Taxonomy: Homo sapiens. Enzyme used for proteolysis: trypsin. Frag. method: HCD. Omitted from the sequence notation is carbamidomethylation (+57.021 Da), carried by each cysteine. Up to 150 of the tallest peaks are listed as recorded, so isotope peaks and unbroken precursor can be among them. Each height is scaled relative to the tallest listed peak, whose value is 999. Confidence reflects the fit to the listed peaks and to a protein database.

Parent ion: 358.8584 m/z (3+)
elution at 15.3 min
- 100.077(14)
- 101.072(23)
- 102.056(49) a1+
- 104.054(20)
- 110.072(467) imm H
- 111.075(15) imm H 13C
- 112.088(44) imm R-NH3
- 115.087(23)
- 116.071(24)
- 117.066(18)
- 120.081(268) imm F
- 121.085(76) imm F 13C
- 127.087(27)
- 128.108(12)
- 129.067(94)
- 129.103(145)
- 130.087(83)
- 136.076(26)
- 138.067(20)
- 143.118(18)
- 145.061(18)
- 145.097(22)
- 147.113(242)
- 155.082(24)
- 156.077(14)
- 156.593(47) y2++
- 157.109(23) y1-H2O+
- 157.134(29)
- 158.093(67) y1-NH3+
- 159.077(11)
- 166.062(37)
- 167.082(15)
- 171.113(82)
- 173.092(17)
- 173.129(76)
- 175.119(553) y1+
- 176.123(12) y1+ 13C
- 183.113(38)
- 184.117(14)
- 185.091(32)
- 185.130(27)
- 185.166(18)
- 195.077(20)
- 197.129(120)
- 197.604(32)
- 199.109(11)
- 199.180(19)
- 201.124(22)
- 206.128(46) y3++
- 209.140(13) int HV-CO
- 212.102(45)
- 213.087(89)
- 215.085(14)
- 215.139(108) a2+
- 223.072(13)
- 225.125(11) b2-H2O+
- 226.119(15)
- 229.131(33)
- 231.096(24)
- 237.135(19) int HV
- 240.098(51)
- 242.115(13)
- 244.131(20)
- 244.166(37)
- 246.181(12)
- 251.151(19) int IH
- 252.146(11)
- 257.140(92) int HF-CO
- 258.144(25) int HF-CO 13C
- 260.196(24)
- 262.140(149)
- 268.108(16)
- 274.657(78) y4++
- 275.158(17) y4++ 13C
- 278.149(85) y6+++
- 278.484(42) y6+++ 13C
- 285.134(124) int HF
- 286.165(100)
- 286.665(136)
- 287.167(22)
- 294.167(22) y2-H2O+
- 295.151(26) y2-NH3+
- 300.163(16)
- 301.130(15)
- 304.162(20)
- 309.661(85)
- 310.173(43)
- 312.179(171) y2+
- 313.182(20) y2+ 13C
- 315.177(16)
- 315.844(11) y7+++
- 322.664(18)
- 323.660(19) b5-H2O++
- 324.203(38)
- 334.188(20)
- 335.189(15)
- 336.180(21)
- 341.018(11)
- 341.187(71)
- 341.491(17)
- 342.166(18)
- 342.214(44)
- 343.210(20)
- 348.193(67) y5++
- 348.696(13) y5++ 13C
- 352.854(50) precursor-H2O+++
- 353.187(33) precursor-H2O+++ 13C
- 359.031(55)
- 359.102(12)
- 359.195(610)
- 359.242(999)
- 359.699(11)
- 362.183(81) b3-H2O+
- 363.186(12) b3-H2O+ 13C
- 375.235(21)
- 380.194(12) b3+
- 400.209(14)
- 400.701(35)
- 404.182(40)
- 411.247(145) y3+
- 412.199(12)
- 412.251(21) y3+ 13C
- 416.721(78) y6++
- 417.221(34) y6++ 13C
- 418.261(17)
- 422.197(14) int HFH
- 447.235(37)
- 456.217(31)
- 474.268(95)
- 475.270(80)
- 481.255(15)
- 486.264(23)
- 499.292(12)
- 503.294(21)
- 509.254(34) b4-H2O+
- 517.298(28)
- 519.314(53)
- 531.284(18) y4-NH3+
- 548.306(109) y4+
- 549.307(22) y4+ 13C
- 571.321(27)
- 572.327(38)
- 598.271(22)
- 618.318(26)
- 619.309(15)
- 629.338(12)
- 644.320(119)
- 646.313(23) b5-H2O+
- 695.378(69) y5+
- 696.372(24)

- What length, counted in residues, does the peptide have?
  8 amino acid residues.

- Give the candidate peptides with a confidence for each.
  EIHFHVHR (99%)